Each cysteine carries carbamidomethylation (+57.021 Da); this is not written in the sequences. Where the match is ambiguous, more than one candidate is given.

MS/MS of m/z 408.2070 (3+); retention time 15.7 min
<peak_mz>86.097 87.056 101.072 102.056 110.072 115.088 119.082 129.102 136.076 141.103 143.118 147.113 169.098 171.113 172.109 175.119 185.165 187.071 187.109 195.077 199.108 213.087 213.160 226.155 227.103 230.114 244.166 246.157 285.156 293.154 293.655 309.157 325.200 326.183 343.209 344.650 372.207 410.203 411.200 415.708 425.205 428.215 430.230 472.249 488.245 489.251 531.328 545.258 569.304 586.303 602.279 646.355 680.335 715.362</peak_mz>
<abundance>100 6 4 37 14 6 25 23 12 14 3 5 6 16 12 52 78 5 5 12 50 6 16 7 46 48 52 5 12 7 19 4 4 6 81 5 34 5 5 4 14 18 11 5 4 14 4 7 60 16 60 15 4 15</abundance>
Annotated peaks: 175.119: y1 +R; 246.157: y2 +A; 343.209: y3 +P; 172.109: y3^2+; 472.249: y4 +E; 569.304: y5 +P; 285.156: y5^2+; 230.114: b2 +TQ; 428.215: b4 +PT; 325.200: y3-H2O; 326.183: y3-NH3; 680.335: y6-H2O; 488.245: y9-H2O^2+; 213.087: b2-NH3; 309.157: b3-H2O; 410.203: b4-H2O; 425.205: PTPE internal; 101.072: Q immonium; 102.056: E immonium
Matches:
* TQPTPEPEPAR (0.99)
PTMs: none
Calculated monoisotopic mass: 1221.5990 Da
Mass error: +0.2 ppm
Matched intensity: 35%
Backbone bonds with an ion: 7 of 10
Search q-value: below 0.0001
From protein: Polymer-forming cytoskeletal protein (Pden_4474, A1BAJ4)
Location: 14-24
Precursor neutral mass: 1221.599 Da
Residues the ladder does not order: T1-Q2, P3-T4, P5-E6

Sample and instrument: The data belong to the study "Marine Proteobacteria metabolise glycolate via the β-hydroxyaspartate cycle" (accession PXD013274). Species sampled: Paracoccus denitrificans PD1222. Sample conditions: strain: PD1222; material: cells; time: mid-exponential phase; extract: SDS lysate, tryptic peptides (SP3). Peptides were generated by digestion with trypsin. MS used: Q Exactive.